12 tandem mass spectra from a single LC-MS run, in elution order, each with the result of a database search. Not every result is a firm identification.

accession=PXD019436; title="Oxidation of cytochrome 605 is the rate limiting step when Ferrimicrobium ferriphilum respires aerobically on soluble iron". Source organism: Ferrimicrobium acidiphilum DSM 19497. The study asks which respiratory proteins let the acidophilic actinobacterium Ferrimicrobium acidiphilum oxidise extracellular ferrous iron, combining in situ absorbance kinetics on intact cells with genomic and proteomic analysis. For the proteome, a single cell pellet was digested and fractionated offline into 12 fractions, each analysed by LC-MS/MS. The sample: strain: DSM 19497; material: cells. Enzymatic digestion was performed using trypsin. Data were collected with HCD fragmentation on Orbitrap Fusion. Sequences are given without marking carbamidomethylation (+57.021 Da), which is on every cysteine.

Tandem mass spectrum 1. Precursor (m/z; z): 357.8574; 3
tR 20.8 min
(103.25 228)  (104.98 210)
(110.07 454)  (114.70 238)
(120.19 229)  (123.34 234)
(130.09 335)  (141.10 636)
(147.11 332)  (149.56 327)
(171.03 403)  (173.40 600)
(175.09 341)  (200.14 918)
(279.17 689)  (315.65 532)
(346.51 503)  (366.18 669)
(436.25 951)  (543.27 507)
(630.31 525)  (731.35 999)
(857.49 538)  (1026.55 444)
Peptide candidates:
1. NLLTSHGW(+15.99)K [65%]
2. NLLTSH(+15.99)GWK [10%]
The peaks do not settle the modification site.
Interpreted peaks, taking the likeliest candidate: 147.11 [y1] | 543.27 [y4] | 630.31 [y5] | 315.65 [y5^2] | 731.35 [y6] | 366.18 [y6^2] | 130.09 [y1-NH3] | 200.14 [a2] | 110.07 [imm. H]

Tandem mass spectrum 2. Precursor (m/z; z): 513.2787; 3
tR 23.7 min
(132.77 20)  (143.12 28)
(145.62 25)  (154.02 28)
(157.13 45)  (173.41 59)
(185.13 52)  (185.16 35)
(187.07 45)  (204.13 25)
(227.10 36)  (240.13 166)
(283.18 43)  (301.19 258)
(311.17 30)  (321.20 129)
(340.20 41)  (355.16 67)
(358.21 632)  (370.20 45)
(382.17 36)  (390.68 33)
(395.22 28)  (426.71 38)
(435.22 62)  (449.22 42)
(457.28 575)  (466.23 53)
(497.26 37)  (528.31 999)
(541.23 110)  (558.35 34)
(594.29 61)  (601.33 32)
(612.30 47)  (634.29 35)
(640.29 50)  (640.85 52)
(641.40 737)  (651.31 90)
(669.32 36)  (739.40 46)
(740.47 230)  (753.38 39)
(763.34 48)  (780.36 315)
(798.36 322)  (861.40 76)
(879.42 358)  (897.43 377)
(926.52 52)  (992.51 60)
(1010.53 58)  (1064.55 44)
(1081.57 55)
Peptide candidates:
1. EKPQ(+0.98)QGQ(+0.98)VLAVGPGK [80%]
2. EKPQQ(+0.98)GQ(+0.98)VLAVGPGK [15%]
The peaks do not settle the modification site.
Species: Ferrimicrobium acidiphilum
Interpreted peaks, taking the likeliest candidate: 204.13 [y2] | 301.19 [y3] | 358.21 [y4] | 457.28 [y5] | 528.31 [y6] | 641.40 [y7] | 321.20 [y7^2] | 740.47 [y8] | 926.52 [y10] | 395.22 [y12^3] | 640.85 [y13^2] | 612.30 [b5] | 669.32 [b6] | 798.36 [b7] | 897.43 [b8] | 449.22 [b8^2] | 283.18 [y3-H2O] | 340.20 [y4-H2O] | 240.13 [b2-H2O] | 466.23 [b4-H2O] | 594.29 [b5-H2O] | 651.31 [b6-H2O] | 780.36 [b7-H2O] | 390.68 [b7-H2O^2] | 879.42 [b8-H2O] | 992.51 [b9-H2O] | 157.13 [int. LA-CO] | 185.13 [int. LA] | 187.07 [int. GQ(+0.98)] | 227.10 [int. PQ(+0.98)] | 311.17 [int. VGPG] | 355.16 [int. PQ(+0.98)Q] | 541.23 [int. PQ(+0.98)QGQ(+0.98)] | 640.29 [int. PQ(+0.98)QGQ(+0.98)V]

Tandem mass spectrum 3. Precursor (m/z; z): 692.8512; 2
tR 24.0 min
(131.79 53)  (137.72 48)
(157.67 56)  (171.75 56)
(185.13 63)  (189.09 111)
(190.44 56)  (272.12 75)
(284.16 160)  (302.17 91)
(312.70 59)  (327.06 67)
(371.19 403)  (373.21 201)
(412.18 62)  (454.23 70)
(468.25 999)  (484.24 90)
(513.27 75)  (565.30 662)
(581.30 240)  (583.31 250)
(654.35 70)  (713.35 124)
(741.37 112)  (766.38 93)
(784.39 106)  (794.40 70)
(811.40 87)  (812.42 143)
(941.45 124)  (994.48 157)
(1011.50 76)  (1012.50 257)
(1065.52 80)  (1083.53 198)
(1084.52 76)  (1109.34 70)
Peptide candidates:
1. TSIAAEASAPPP(+15.99)EK [30%]
2. TSIAAEASAPP(+15.99)PEK [25%]
3. TSIAAEASAP(+15.99)PPEK [20%]
The peaks do not settle the modification site.
Interpreted peaks, taking the likeliest candidate: 583.31 [y5] | 654.35 [y6] | 371.19 [y7^2] | 812.42 [y8] | 941.45 [y9] | 1012.50 [y10] | 1083.53 [y11] | 189.09 [b2] | 302.17 [b3] | 373.21 [b4] | 468.25 [y4-H2O] | 565.30 [y5-H2O] | 794.40 [y8-H2O] | 994.48 [y10-H2O] | 1065.52 [y11-H2O] | 284.16 [b3-H2O] | 713.35 [b8-H2O] | 784.39 [b9-H2O] | 185.13 [int. IA] | 272.12 [int. AAE]

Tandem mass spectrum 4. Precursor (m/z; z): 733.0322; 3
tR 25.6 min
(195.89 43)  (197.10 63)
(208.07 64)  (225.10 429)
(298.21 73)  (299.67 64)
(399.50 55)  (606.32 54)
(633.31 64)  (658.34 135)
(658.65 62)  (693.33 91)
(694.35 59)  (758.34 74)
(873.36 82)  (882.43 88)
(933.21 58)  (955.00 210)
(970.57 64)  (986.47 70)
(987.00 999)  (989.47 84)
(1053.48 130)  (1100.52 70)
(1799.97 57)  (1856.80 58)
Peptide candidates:
1. SHPIVQGQHININ(+0.98)SFTM(+15.99)TR [85%]
Calculated mass: 2196.0746 Da
Mass error: +0.1 ppm
Species: Ferrimicrobium acidiphilum
Order not shown by the fragments: S1-H2, P3-I10, S14-R19
Interpreted peaks: 758.34 [y6] | 873.36 [y7] | 986.47 [y8] | 1100.52 [y9] | 987.00 [y17^2] | 658.34 [y17^3] | 225.10 [b2] | 606.32 [b11^2] | 694.35 [y6-CH4SO] | 955.00 [y17-CH4SO^2] | 197.10 [a2]

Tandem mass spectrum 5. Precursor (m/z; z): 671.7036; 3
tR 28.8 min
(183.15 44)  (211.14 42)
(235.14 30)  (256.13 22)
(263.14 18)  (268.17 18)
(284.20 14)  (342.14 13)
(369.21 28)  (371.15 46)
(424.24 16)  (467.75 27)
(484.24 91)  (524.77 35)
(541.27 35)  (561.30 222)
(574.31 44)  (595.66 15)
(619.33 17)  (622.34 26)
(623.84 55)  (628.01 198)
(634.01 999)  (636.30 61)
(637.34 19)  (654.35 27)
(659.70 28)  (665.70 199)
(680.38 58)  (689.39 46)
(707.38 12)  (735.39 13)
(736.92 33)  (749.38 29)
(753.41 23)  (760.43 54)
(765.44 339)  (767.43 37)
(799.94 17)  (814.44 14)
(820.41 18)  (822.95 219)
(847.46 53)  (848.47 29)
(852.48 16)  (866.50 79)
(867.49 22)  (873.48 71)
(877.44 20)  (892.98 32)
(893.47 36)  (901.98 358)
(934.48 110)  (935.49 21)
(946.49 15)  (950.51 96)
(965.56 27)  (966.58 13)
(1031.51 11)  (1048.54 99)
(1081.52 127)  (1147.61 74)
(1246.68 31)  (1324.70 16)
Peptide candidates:
1. LPGTN(+0.98)GLLVVNSSAKPSTTR [99%]
Calculated mass: 2012.0902 Da
Mass error: -0.6 ppm
Species: Ferrimicrobium acidiphilum
Order not shown by the fragments: P16-R20
Interpreted peaks: 561.30 [y5] | 689.39 [y6] | 760.43 [y7] | 847.46 [y8] | 424.24 [y8^2] | 467.75 [y9^2] | 1048.54 [y10] | 524.77 [y10^2] | 1147.61 [y11] | 574.31 [y11^2] | 1246.68 [y12] | 623.84 [y12^2] | 680.38 [y13^2] | 736.92 [y14^2] | 765.44 [y15^2] | 822.95 [y16^2] | 873.48 [y17^2] | 901.98 [y18^2] | 950.51 [y19^2] | 634.01 [y19^3] | 211.14 [b2] | 268.17 [b3] | 369.21 [b4] | 484.24 [b5] | 541.27 [b6] | 654.35 [b7] | 767.43 [b8] | 866.50 [b9] | 965.56 [b10] | 1324.70 [b14] | 1031.51 [y10-NH3] | 814.44 [y16-NH3^2] | 892.98 [y18-H2O^2] | 893.47 [y18-NH3^2] | 183.15 [a2] | 665.70 [prec-H2O^3] | 256.13 [int. PGT] | 284.20 [int. GLL] | 371.15 [int. PGTN(+0.98)]

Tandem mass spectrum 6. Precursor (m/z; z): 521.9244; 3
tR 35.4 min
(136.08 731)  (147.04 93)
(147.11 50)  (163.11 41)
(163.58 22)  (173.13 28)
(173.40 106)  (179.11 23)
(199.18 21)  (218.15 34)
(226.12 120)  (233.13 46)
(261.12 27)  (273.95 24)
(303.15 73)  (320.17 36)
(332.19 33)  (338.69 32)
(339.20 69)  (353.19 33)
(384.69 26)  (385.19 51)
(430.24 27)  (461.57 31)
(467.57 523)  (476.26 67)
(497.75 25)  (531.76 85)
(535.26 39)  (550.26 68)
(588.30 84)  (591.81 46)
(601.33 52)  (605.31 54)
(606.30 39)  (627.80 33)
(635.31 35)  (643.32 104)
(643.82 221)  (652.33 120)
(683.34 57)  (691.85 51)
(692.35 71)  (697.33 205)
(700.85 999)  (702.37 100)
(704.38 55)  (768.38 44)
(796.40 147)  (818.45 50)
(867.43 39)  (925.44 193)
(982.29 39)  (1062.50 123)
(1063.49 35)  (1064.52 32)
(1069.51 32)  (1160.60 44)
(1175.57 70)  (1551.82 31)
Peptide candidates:
1. YPQLHEVFW(+31.99)NAK [90%]
Calculated mass: 1562.7518 Da
Mass error: -0.3 ppm
Species: Ferrimicrobium acidiphilum
Order not shown by the fragments: none
Interpreted peaks: 147.11 [y1] | 218.15 [y2] | 332.19 [y3] | 550.26 [y4] | 697.33 [y5] | 796.40 [y6] | 925.44 [y7] | 1062.50 [y8] | 531.76 [y8^2] | 1175.57 [y9] | 588.30 [y9^2] | 652.33 [y10^2] | 700.85 [y11^2] | 467.57 [y11^3] | 261.12 [b2] | 320.17 [b5^2] | 384.69 [b6^2] | 867.43 [b7] | 643.32 [y10-H2O^2] | 643.82 [y10-NH3^2] | 691.85 [y11-H2O^2] | 233.13 [a2] | 226.12 [int. PQ] | 339.20 [int. PQL] | 476.26 [int. PQLH] | 605.31 [int. PQLHE] | 704.38 [int. PQLHEV] | 136.08 [imm. Y] | 692.35 [y11-H2O^2 iso1]

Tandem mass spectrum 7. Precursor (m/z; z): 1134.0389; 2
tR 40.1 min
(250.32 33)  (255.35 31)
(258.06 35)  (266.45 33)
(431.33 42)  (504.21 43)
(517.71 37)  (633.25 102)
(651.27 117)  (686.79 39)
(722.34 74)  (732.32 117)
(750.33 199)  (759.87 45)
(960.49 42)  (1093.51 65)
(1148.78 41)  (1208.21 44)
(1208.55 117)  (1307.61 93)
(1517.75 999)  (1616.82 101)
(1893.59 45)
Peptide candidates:
1. TGESFEVPIVDGTVSAQ(+0.98)Q(+0.98)WSK [80%]
Interpreted peaks: 1093.51 [y10] | 1208.55 [y11] | 1307.61 [y12] | 1517.75 [y14] | 1616.82 [y15] | 651.27 [b6] | 750.33 [b7] | 504.21 [b5-H2O] | 633.25 [b6-H2O] | 732.32 [b7-H2O] | 722.34 [a7]

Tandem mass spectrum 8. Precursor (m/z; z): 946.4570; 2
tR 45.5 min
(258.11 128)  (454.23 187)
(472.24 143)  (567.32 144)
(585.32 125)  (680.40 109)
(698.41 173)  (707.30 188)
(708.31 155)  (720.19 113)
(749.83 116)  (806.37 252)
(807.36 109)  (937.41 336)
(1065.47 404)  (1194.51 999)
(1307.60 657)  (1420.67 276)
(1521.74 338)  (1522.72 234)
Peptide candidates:
1. EGAITLIEQMVNDSQ(+0.98)SR [55%]
2. EGAITLIEQMVN(+0.98)DSQSR [40%]
The peaks do not settle the modification site.
Species: Ferrimicrobium acidiphilum
Interpreted peaks, taking the likeliest candidate: 707.30 [y6] | 806.37 [y7] | 937.41 [y8] | 1065.47 [y9] | 1194.51 [y10] | 1307.60 [y11] | 1420.67 [y12] | 1521.74 [y13] | 258.11 [b3] | 472.24 [b5] | 698.41 [b7] | 454.23 [b5-H2O] | 567.32 [b6-H2O] | 680.40 [b7-H2O]

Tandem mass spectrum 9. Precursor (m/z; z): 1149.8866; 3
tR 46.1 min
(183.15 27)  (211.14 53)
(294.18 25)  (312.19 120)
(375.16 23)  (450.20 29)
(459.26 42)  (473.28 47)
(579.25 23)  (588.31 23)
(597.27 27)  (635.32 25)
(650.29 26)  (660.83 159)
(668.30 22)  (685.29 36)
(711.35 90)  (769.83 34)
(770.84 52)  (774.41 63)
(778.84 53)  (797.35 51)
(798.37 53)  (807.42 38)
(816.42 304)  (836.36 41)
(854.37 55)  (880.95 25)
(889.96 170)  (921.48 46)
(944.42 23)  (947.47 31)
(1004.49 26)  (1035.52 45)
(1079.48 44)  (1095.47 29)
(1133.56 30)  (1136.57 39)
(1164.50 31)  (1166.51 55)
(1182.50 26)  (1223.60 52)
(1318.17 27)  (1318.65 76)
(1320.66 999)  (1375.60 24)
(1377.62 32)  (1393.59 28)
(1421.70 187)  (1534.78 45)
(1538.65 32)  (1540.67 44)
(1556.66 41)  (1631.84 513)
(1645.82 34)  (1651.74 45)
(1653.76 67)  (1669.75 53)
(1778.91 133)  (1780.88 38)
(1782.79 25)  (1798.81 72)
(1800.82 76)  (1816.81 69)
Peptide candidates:
1. GGTAYFAEGP(+15.99)GASPNYIFPLTPSTNFSVDNLAR [70%]
Interpreted peaks: 473.28 [y4] | 588.31 [y5] | 774.41 [y7] | 921.48 [y8] | 1035.52 [y9] | 1136.57 [y10] | 1223.60 [y11] | 1320.66 [y12] | 660.83 [y12^2] | 1421.70 [y13] | 711.35 [y13^2] | 1534.78 [y14] | 1631.84 [y15] | 816.42 [y15^2] | 1778.91 [y16] | 889.96 [y16^2] | 450.20 [b5] | 597.27 [b6] | 668.30 [b7] | 797.35 [b8] | 854.37 [b9] | 1095.47 [b12] | 1182.50 [b13] | 1393.59 [b15] | 1556.66 [b16] | 1669.75 [b17] | 1816.81 [b18] | 807.42 [y15-H2O^2] | 880.95 [y16-H2O^2] | 579.25 [b6-H2O] | 650.29 [b7-H2O] | 836.36 [b9-H2O] | 1164.50 [b13-H2O] | 1375.60 [b15-H2O] | 1538.65 [b16-H2O] | 1651.74 [b17-H2O] | 1798.81 [b18-H2O] | 183.15 [int. PL-CO] | 211.14 [int. PL] | 294.18 [int. PLT-H2O] | 312.19 [int. PLT] | 375.16 [int. PNY] | 459.26 [int. FPLT] | 635.32 [int. PNYIF]

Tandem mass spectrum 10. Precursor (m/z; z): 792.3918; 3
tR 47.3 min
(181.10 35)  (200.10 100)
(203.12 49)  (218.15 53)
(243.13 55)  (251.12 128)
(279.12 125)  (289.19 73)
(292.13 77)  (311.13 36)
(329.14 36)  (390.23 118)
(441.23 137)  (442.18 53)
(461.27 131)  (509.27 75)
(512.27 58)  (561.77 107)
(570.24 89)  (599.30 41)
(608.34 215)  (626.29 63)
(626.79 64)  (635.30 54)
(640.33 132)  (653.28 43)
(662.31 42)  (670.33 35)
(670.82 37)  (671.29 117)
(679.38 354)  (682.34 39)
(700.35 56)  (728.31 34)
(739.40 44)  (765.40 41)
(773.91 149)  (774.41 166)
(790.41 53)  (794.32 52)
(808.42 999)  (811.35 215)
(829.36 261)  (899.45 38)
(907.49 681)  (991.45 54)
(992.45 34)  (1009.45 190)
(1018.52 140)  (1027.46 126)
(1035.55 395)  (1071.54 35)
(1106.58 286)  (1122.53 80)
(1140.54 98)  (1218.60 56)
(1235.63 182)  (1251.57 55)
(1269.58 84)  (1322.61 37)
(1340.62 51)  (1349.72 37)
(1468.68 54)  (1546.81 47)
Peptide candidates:
1. FMYQTGTPTLQ(+0.98)AQVEAFATAAK [99%]
Calculated mass: 2374.1515 Da
Mass error: +0.9 ppm
Species: Ferrimicrobium acidiphilum
Order not shown by the fragments: F1-M2, P8-T9, A21-K22
Interpreted peaks: 218.15 [y2] | 289.19 [y3] | 390.23 [y4] | 461.27 [y5] | 608.34 [y6] | 679.38 [y7] | 808.42 [y8] | 907.49 [y9] | 1035.55 [y10] | 1106.58 [y11] | 1235.63 [y12] | 1546.81 [y15] | 773.91 [y15^2] | 279.12 [b2] | 442.18 [b3] | 570.24 [b4] | 671.29 [b5] | 728.31 [b6] | 829.36 [b7] | 1027.46 [b9] | 1140.54 [b10] | 1269.58 [b11] | 1340.62 [b12] | 1468.68 [b13] | 790.41 [y8-H2O] | 1018.52 [y10-NH3] | 509.27 [y10-H2O^2] | 1218.60 [y12-NH3] | 765.40 [y15-NH3^2] | 653.28 [b5-H2O] | 811.35 [b7-H2O] | 1009.45 [b9-H2O] | 1122.53 [b10-H2O] | 1251.57 [b11-H2O] | 1322.61 [b12-H2O] | 251.12 [a2] | 200.10 [int. AQ] | 243.13 [int. LQ(+0.98)] | 292.13 [int. YQ] | 329.14 [int. Q(+0.98)AQ] | 441.23 [int. PTLQ(+0.98)] | 512.27 [int. PTLQ(+0.98)A] | 640.33 [int. PTLQ(+0.98)AQ] | 774.41 [y15^2 iso1]

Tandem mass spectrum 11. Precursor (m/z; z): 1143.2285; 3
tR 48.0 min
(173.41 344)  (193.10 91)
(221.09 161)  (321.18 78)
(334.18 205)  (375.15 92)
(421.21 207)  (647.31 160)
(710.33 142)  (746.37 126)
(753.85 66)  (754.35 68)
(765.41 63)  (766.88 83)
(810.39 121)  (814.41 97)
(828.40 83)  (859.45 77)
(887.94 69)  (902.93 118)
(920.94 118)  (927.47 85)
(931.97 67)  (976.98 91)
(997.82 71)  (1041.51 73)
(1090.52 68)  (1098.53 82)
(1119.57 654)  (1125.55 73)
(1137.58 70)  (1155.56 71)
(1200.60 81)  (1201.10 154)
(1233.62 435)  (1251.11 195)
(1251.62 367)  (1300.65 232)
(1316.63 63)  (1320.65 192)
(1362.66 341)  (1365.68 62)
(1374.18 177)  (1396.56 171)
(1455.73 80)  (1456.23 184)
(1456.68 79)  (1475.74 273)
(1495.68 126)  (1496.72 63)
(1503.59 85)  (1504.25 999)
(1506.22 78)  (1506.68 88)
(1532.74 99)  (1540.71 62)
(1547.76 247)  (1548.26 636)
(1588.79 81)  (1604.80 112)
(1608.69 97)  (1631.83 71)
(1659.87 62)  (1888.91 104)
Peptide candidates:
1. GYLSPYFVTNPDRQ(+0.98)EAILENPYIVYYSSK [50%]
2. GYLSPYFVTN(+0.98)PDRQEAILENPYIVYYSSK [45%]
The peaks do not settle the modification site.
Species: Ferrimicrobium acidiphilum
Interpreted peaks, taking the likeliest candidate: 321.18 [y3] | 647.31 [y5] | 746.37 [y6] | 859.45 [y7] | 1119.57 [y9] | 1233.62 [y10] | 1362.66 [y11] | 1475.74 [y12] | 1659.87 [y14] | 1200.60 [y20^2] | 1251.11 [y21^2] | 1300.65 [y22^2] | 1374.18 [y23^2] | 1455.73 [y24^2] | 1504.25 [y25^2] | 1547.76 [y26^2] | 221.09 [b2] | 334.18 [b3] | 421.21 [b4] | 828.40 [b7] | 927.47 [b8] | 976.98 [b17^2] | 1365.68 [y23-NH3^2] | 810.39 [b7-H2O] | 1588.79 [b27-H2O^2] | 193.10 [a2] | 1201.10 [y20^2 iso1] | 1251.62 [y21^2 iso1] | 1456.23 [y24^2 iso1] | 1548.26 [y26^2 iso1]

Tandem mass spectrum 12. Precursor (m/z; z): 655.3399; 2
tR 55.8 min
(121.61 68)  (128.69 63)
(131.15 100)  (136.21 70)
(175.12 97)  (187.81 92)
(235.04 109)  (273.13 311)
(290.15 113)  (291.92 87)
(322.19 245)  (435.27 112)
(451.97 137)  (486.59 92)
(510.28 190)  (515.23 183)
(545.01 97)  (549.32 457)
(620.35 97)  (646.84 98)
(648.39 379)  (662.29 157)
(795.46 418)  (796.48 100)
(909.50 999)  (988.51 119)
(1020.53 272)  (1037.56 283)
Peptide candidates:
1. (+27.99)-MLQNFVNIFR [90%]
Calculated mass: 1308.6649 Da
Mass error: +0.3 ppm
Species: Ferrimicrobium acidiphilum
Order not shown by the fragments: M1-L2
Interpreted peaks: 175.12 [y1] | 322.19 [y2] | 435.27 [y3] | 549.32 [y4] | 648.39 [y5] | 795.46 [y6] | 909.50 [y7] | 1037.56 [y8] | 273.13 [b2] | 515.23 [b4] | 662.29 [b5] | 988.51 [b8] | 1020.53 [y8-NH3] | 646.84 [prec-NH3^2]